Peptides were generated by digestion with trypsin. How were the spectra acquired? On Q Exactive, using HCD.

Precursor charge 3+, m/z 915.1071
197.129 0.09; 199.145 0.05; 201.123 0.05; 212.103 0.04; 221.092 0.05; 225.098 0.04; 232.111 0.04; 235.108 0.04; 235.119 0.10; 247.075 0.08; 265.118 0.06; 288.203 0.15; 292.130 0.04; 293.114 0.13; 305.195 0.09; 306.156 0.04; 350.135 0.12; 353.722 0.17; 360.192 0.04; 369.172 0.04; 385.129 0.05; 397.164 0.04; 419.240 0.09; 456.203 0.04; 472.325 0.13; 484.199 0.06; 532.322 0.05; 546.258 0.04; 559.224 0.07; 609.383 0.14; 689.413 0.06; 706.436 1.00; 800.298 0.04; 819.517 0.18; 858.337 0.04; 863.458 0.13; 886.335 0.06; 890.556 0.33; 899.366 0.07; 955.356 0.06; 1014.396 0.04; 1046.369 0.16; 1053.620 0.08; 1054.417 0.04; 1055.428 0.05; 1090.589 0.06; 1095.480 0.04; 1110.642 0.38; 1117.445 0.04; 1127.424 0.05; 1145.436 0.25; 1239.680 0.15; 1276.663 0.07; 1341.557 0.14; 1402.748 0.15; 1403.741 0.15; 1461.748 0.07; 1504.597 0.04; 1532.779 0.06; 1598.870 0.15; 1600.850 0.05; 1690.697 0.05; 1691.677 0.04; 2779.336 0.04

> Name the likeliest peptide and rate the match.
C[Carbamidomethyl]DSGDGVSHMVPVYEGYALPHAILR
Chance of being right: 99%

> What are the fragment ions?
197.129 int VP, 221.092 int GY, 225.098 int SH, 235.108 int YA, 235.119 int PH, 265.118 int YE-CO, 288.203 y2, 292.130 int GYA, 293.114 int YE, 305.195 y5²⁺, 306.156 int PHA, 350.135 int YEG, 353.722 y6²⁺, 360.192 int PVY, 419.240 int ALPH, 472.325 y4, 532.322 int PHAIL, 546.258 int PVYEG, 609.383 y5, 689.413 y6-NH3, 706.436 y6, 819.517 y7, 890.556 y8, 1046.369 b10, 1053.620 y9, 1110.642 y10, 1117.445 a11, 1127.424 b11-H2O, 1145.436 b11, 1239.680 y11, 1341.557 b13, 1402.748 y12, 1403.741 y12 13C, 1598.870 y14, 1690.697 b16

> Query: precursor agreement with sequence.
The deviation from the calculated m/z of 915.1037 is +3.7 ppm.

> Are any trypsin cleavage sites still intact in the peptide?
No missed sites.

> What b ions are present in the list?
b10, b11, b13 and b16.